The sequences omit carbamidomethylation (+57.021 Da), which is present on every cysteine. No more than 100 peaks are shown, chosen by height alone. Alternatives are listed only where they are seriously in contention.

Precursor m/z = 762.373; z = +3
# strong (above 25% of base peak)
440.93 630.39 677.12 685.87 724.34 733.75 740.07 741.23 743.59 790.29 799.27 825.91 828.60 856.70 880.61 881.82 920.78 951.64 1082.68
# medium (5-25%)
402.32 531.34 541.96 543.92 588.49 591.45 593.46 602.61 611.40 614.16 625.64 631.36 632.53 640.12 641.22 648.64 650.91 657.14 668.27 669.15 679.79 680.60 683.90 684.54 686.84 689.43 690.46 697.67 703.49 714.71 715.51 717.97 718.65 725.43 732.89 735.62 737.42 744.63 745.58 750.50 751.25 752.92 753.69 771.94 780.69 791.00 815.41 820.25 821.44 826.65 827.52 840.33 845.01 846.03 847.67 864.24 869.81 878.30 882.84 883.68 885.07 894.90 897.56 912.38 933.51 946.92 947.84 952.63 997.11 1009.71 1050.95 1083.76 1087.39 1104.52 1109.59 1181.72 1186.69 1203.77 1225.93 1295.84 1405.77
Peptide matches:
  DDSQKDMLGNVMAHLVENIR | almost certain, 99%
Modifications: none
Chemical formula: C94H157N29O33S2
Bond coverage: 16 of 19
Taxon: Staphylococcus aureus
Observed mass: 2284.097 Da
Matched peaks: y3 402.32, y7^2+ 440.93, y4 531.34, y9^2+ 541.96, b10-H2O^2+ 543.92, y10^2+ 591.45, b11^2+ 602.61, y5 630.39, y5 13C 631.36, y11^2+ 648.64, y12^2+ 677.12, y18^3+ 685.87, b6 689.43, b13^2+ 703.49, y19^3+ 724.34, y13^2+ 733.75, y6 743.59, y6 13C 744.63, b14^2+ 771.94, y14^2+ 799.27, b15^2+ 828.60, y15^2+ 856.70, b16^2+ 878.30, y7 880.61, y16^2+ 920.78, b8 933.51, y8 951.64, y8 13C 952.63, y9 1082.68, y9 13C 1083.76, b10 1104.52, y10 1181.72, b11 1203.77, y11 1295.84, b13 1405.77

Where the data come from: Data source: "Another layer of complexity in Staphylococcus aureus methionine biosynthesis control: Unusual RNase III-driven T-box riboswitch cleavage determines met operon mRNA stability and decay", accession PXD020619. The sample was prepared from Staphylococcus aureus subsp. aureus str. Newman. Glass-bead lysis, TCEP reduction, iodoacetamide alkylation, tryptic in-solution digest, C18 ZipTip desalting; nanoLC (20 cm C18, 180 min acetonitrile gradient) on Orbitrap Elite/Velos Pro, full scan at 60,000 resolution, top-20 CID MS/MS in ion trap. Sample details: strain: Newman; material: cells; medium: chemically defined medium without methionine; treatment: methionine addition after methionine deprivation; dose: 10 mM methionine; time: 240 min after methionine addition; method: Orbitrap Elite, label-free. For digestion, trypsin was used. Fragmentation type: CID. Fragments were measured at unit resolution, so match them within 0.5 m/z.